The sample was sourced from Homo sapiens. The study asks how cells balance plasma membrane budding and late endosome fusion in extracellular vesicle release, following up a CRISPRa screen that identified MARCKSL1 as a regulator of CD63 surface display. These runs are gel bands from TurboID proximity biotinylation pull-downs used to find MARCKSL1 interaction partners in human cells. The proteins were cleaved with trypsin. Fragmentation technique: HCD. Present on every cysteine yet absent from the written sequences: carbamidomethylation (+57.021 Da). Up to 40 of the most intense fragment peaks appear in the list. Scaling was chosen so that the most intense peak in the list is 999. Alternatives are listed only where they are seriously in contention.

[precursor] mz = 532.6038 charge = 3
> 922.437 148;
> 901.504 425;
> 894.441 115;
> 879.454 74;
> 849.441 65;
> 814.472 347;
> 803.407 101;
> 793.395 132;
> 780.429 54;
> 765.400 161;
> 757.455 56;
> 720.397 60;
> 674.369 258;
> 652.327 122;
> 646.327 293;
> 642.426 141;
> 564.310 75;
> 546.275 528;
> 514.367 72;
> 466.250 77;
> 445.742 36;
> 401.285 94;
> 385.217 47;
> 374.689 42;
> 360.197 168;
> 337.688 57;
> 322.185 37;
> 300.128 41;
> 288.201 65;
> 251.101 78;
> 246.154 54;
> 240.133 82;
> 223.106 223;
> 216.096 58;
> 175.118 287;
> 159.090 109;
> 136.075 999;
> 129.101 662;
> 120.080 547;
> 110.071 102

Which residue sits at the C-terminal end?
That is arginine (R).

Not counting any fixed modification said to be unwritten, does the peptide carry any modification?
No modifications to list.

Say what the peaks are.
b2-NH3^2 (120.08); immonium W (159.09); y1 (175.12); y2 (246.15); y5^2 (337.69); y3 (360.20); b3 (385.22); y4 (546.28); b5 (646.33); y5 (674.37); a6 (765.40); b6 (793.40); y6 (803.41); a7 (894.44); b7 (922.44)

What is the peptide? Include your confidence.
VREFNFEKWNAR
Estimated confidence: 0.99

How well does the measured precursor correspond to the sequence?
By calculation the m/z is 532.6074, which means an error of -6.8 ppm.

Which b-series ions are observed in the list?
b3, b5, b6 and b7.

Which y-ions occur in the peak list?
y1, y2, y3, y4, y5 and y6.